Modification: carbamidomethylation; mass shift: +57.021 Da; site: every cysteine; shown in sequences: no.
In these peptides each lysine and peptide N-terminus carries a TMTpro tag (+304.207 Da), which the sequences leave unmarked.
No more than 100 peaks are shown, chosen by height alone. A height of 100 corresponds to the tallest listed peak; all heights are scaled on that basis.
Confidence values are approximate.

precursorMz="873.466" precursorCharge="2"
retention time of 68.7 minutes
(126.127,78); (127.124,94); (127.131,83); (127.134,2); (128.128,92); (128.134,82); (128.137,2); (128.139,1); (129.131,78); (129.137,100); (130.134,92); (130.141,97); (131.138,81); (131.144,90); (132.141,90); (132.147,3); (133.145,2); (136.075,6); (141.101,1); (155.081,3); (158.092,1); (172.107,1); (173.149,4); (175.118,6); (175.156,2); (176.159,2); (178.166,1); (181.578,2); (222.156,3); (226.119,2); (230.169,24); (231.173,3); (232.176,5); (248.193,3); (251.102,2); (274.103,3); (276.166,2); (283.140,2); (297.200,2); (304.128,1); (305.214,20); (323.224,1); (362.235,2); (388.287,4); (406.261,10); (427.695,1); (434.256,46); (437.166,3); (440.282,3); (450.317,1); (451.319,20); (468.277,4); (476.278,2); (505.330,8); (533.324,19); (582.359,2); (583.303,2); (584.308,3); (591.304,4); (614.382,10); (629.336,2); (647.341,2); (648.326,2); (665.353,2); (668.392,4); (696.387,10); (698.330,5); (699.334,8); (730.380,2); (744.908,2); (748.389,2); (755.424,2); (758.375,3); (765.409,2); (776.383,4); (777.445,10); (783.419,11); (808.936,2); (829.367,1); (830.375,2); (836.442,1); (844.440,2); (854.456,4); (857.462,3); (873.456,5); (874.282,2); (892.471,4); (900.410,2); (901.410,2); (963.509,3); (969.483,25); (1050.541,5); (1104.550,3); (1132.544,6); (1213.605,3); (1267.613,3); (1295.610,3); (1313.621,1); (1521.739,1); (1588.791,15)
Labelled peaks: 451.32 [y1 +K]; 614.38 [y2 +Y]; 777.45 [y3 +Y]; 892.47 [y4 +D]; 963.51 [y5 +A]; 1050.54 [y6 +S]; 1213.61 [y7 +Y]; 434.26 [b1 +E]; 533.32 [b2 +V]; 696.39 [b3 +Y]; 783.42 [b4 +S]; 854.46 [b5 +A]; 969.48 [b6 +D]; 1132.54 [b7 +Y]; 1295.61 [b8 +Y]; 648.33 [y8-NH3²⁺]; 765.41 [b4-H2O]; 836.44 [b5-H2O]; 406.26 [a1]; 505.33 [a2]; 668.39 [a3]; 755.42 [a4]; 1104.55 [a7]; 1267.61 [a8]; 251.10 [internal YS]; 274.10 [internal SAD]; 437.17 [internal YSAD]; 136.08 [imm Y]; 305.21 [cleaved tag]; 126.13 [reporter]; 127.12 [reporter]; 127.13 [reporter]; 127.13 [reporter]; 128.13 [reporter]; 128.13 [reporter]; 128.14 [reporter]; 128.14 [reporter]; 129.13 [reporter]; 129.14 [reporter]; 130.13 [reporter]; 130.14 [reporter]; 131.14 [reporter]; 131.14 [reporter]; 132.14 [reporter]; 132.15 [reporter]; 133.15 [reporter]
Proposed sequence: EVYSADYYK (prob. 99%)
PTMs: only the fixed ones | Formula: C69[13C]14H122N12[15N]4O24 | Explained intensity: 89% | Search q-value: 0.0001 | Protein: Tyrosine-protein kinase transmembrane receptor ROR2 (Ror2, Q9Z138) | Position in protein: 639-647 | Stretches of unproven order: none

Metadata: The sample analysed here came from Mus musculus. Experimental condition: material: chondrocytes; extract: total protein (unenriched); fraction: 12. Digest: trypsin. Instrument for these spectra: Orbitrap Fusion Lumos.